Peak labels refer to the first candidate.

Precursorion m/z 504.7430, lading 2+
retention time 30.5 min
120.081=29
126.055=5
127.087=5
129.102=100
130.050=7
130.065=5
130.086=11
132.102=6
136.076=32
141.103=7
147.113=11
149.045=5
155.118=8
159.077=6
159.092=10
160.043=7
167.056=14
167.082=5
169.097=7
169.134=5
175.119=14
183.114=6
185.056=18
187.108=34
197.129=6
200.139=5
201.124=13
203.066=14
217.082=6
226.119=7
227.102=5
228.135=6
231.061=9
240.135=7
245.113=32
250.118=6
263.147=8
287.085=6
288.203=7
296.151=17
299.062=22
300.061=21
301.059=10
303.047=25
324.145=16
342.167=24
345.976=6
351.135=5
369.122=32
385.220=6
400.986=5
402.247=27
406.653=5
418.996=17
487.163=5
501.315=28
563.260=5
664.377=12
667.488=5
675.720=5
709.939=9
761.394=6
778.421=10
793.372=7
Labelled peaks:
| m/z | ion |
|---|---|
| 175.119 | y1 +R |
| 288.203 | y2 +L |
| 402.247 | y3 +N |
| 501.315 | y4 +V |
| 664.377 | y5 +Y |
| 778.421 | y6 +N |
| 231.061 | b2 +DD |
| 385.220 | y3-NH3 |
| 761.394 | y6-NH3 |
| 203.066 | a2 |
| 136.076 | immonium Y |
Top hit: DDNYVNLR
Est. probability: 99%
Precursor error: +4.2 ppm
Intensity explained: 20%
Bonds covered: 6 of 7
Specificity: one end was not made by the enzyme

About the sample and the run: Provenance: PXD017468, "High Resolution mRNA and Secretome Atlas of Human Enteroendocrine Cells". The sample was prepared from Homo sapiens. Recorded for this sample: material: organoid conditioned medium; treatment: forskolin; dose: 10 µM; time: 24 h secretion after 5 days differentiation; extract: 10 kDa filtrate, endogenous peptides. enzyme=trypsin. Acquisition: HCD on Q Exactive HF.